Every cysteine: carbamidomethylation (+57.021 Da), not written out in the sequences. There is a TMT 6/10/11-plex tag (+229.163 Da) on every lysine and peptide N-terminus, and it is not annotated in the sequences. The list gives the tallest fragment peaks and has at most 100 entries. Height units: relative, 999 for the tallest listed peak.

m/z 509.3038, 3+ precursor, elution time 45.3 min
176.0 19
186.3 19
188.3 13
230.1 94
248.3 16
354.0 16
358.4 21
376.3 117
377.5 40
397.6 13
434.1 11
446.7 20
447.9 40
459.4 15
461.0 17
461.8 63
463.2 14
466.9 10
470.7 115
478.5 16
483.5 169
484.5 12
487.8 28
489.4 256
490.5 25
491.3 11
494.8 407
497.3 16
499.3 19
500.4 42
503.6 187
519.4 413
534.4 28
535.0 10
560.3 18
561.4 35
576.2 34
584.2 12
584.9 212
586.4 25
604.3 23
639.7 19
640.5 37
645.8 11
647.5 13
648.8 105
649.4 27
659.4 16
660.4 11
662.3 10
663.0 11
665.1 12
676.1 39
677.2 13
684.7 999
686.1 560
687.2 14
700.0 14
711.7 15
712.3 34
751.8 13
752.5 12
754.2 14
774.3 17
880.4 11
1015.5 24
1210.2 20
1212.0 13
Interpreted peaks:
y(1): 376.3
y(2): 489.4
y(6)^2: 483.5
y(7)^2: 534.4
y(8)^2: 584.9
b(2)^2: 230.1
b(7)^2: 519.4
precursor-18^3: 503.6
y(2) iso1: 490.5
Rank 1: QTTVIQDLK, carrying a sodium ion in place of a proton (+21.982 Da) at an undetermined site [fairly high, 90%]
Protein match: Early endosome antigen 1 (Eea1, Q8BL66)
Neutral mass: 1524.890 Da

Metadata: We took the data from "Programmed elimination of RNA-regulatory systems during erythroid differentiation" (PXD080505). Species listed for the study: Homo sapiens and Mus musculus. Sample conditions: material: sorted blood reticulocytes; method: TMT multiplexed, SPS-MS3 with FAIMS; fraction: BPRP fraction 06. Enzymatic digestion was performed using trypsin. Fragmentation | CID. Expect fragment mass errors of up to 0.5 m/z.